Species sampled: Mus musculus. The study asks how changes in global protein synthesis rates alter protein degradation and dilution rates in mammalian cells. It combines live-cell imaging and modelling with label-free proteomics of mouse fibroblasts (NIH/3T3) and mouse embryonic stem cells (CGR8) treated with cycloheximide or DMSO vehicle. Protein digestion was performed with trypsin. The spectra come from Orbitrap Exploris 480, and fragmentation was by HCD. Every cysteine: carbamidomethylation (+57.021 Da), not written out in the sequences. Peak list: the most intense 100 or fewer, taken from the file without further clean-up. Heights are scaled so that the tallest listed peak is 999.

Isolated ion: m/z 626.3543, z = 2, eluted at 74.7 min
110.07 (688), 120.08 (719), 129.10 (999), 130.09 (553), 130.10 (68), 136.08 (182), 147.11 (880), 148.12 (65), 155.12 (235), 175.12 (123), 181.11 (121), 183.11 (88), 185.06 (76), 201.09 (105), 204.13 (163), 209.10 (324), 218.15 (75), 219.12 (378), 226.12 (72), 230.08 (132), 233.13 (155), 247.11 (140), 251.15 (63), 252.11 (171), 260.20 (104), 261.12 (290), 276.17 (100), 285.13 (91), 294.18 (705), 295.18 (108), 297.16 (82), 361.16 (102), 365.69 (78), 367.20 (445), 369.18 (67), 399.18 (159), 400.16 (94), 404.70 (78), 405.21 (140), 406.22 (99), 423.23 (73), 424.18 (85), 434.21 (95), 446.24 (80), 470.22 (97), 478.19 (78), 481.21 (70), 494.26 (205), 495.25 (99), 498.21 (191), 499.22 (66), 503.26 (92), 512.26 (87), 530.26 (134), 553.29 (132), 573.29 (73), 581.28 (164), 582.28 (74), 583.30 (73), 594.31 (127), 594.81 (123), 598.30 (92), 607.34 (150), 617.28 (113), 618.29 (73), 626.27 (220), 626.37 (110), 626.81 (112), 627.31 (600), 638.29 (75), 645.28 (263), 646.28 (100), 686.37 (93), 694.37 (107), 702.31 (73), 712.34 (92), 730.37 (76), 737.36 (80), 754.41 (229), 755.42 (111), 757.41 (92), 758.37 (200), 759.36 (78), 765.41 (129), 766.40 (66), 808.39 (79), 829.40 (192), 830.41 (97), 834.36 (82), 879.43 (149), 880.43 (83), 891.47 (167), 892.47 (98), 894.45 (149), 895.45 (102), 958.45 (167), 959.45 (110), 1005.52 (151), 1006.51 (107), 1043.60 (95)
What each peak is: y(1) (147.11), y(2) (260.20), y(10) (1043.60), b(2) (209.10), b(6) (638.29), b(7) (737.36), b(7)++ (369.18), b(8) (808.39), b(8)++ (404.70), b(9) (879.43), b(11)++ (553.29), y(1)-H2O (129.10), y(1)-NH3 (130.09), a(2) (181.11), imm H (110.07), y(1)-H2O isotope (130.10), y(1) isotope (148.12), b(9) isotope (880.43)
Plausible peptides:
#1 HATQEAVAALLK: 0.99
Theoretical neutral mass: 1250.6983 Da
Mass error: -3.4 ppm
Backbone bonds with an ion: 7 of 11
Organism: Mus musculus
Residues the ladder does not order: H1-A2, T3-A6
Likely co-fragmented peptide: M[+15.9949]VNHFIAEFK, 2+, precursor 626.31. Ions: b(2) (247.11), y(2) (294.18), b(3) (361.16), y(4) (494.26), b(4) (498.21), y(5) (607.34), b(5) (645.28), y(6) (754.41), b(6) (758.37), b(7) (829.40), y(7) (891.47), b(8) (958.45), y(8) (1005.52)